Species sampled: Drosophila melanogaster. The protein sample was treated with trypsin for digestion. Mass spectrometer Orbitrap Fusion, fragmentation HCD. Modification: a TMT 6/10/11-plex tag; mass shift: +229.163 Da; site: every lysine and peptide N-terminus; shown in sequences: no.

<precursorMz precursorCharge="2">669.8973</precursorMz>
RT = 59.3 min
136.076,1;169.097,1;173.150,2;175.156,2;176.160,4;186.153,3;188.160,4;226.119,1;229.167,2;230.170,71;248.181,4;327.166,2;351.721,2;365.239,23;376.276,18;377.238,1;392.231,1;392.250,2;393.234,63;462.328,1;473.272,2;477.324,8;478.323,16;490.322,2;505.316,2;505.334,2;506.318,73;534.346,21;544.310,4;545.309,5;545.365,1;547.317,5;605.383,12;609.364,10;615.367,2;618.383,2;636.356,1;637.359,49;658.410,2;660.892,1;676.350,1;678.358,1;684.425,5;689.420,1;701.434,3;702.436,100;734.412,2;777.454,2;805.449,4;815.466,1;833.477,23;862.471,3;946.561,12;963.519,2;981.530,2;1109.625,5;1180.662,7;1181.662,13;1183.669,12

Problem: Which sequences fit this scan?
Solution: YLMPAGTK (almost certain)

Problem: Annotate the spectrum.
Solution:
702.436: y5
506.318: b2
230.170: tag ion
393.234: b1
637.359: b3
833.477: y6
365.239: a1
534.346: y3
376.276: y1
478.323: a2
946.561: y7
605.383: y4
609.364: a3
477.324: y2
684.425: y5-H2O
805.449: b5
862.471: b6
351.721: y5^2
963.519: b7
777.454: a5
734.412: b4
327.166: int PAGT
815.466: y6-H2O
660.892: parent-H2O^2
226.119: int PAG
169.097: int PA
136.076: imm(Y)

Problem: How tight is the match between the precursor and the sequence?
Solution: That is an error of +1.3 ppm, since the calculated m/z is 669.8964.

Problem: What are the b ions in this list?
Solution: b1, b2, b3, b4, b5, b6 and b7.

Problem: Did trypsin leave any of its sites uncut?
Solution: No missed cleavages.

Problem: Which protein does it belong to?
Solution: Transmembrane protein 14 homolog (CG5532, Q9W1K0), residues 103 to 110.